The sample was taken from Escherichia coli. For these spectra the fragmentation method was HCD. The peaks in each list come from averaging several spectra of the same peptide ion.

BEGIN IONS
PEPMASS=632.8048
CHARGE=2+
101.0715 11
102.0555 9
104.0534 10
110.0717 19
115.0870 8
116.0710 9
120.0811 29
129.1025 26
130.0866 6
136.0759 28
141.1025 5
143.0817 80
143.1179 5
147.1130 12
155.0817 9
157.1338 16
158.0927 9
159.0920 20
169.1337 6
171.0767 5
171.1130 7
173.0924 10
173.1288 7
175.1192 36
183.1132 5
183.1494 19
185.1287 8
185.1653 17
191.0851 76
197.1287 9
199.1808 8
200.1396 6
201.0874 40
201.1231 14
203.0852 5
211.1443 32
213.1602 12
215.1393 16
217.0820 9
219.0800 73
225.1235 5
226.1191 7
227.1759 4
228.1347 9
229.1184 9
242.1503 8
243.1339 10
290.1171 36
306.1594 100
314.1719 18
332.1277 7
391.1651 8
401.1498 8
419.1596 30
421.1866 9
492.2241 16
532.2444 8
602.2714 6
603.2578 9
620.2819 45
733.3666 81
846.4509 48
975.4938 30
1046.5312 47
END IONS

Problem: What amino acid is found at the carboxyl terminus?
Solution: The residue is arginine (R).

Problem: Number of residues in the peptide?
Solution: Length: 11 residues.

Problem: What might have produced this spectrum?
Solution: SMAEIIQADMR 99%

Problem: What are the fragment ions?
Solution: Imm-Q (101.0715), Imm-E (102.0555), Imm-M (104.0534), y1-NH3 (158.0927), int. AE-CO (173.0924), y1 (175.1192), a2 (191.0851), int. II-CO (199.1808), int. AE (201.0874), int. MA (203.0852), int. EI-CO (215.1393), b2 (219.0800), int. EI-H2O (225.1235), int. II (227.1759), int. IQ (242.1503), int. EI (243.1339), b3 (290.1171), y2 (306.1594), int. AEI (314.1719), int. MAE (332.1277), a4 (391.1651), b4-H2O (401.1498), b4 (419.1596), y3 (421.1866), y4 (492.2241), b5 (532.2444), y5-H2O (602.2714), y5-NH3 (603.2578), y5 (620.2819), y6 (733.3666), y7 (846.4509), y8 (975.4938), y9 (1046.5312)

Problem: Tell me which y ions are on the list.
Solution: y1, y2, y3, y4, y5, y6, y7, y8 and y9.

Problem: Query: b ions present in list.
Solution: b2, b3, b4 and b5.

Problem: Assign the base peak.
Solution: What appears at m/z 306.1594 is y2, namely the last 2 residues (MR), charge 1+.

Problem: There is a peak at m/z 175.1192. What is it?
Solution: The ion y1 gives the peak at m/z 175.1192; it corresponds to the last residue (R), charge 1+.